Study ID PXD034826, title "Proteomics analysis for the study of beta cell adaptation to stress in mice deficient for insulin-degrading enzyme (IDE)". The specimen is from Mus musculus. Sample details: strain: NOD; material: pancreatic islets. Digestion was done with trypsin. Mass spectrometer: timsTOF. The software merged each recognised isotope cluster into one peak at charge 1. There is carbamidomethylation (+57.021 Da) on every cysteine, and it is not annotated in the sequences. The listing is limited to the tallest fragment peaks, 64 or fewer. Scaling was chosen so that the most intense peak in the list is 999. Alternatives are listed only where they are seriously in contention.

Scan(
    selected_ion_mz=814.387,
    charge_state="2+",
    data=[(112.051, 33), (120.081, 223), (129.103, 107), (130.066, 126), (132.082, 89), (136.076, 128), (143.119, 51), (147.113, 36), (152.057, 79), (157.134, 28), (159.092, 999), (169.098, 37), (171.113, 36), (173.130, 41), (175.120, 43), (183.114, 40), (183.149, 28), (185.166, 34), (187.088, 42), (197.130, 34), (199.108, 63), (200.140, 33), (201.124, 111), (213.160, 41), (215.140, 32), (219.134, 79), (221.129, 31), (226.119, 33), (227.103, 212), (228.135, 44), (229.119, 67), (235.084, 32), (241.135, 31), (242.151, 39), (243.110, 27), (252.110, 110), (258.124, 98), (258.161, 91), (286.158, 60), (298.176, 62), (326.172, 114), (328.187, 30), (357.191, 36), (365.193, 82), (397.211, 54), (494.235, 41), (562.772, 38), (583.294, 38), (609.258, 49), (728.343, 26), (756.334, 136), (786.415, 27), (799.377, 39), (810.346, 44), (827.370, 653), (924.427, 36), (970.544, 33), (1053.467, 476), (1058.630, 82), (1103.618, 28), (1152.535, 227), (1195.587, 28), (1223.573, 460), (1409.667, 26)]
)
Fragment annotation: 219.134 -> y2 | 252.110 -> b2 | 365.193 -> b3 | 494.235 -> b4 | 609.258 -> b5 | 756.334 -> b6 | 827.370 -> b7 | 924.427 -> b8 | 1053.467 -> b9 | 1152.535 -> b10 | 1223.573 -> b11 | 1409.667 -> b12 | 201.124 -> y2-H2O | 235.084 -> b2-NH3 | 810.346 -> b7-NH3 | 728.343 -> a6 | 799.377 -> a7 | 143.119 -> int(VA-CO) | 169.098 -> int(AP) | 171.113 -> int(VA) | 199.108 -> int(PE-CO) | 227.103 -> int(PE) | 229.119 -> int(EV) | 258.124 -> int(AW) | 258.161 -> int(WV-CO) | 286.158 -> int(WV) | 326.172 -> int(PEV) | 357.191 -> int(VAW) | 397.211 -> int(APEV) | 120.081 -> immonium F | 159.092 -> immonium W
First choice: NHIEDFAPEVAWVT
Reliability: very likely
Next best: none
PTMs: none | Elemental formula: C75H106N18O23 | Theoretical neutral mass: 1626.7678 Da | Matched intensity: 75% | Cleavages seen: 11 of 13 | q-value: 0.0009 | Source protein: Bifunctional glutamate/proline--tRNA ligase (Eprs1, Q8CGC7) | Taxon: Mus musculus | Residues the ladder does not order: N1-H2, V13-T14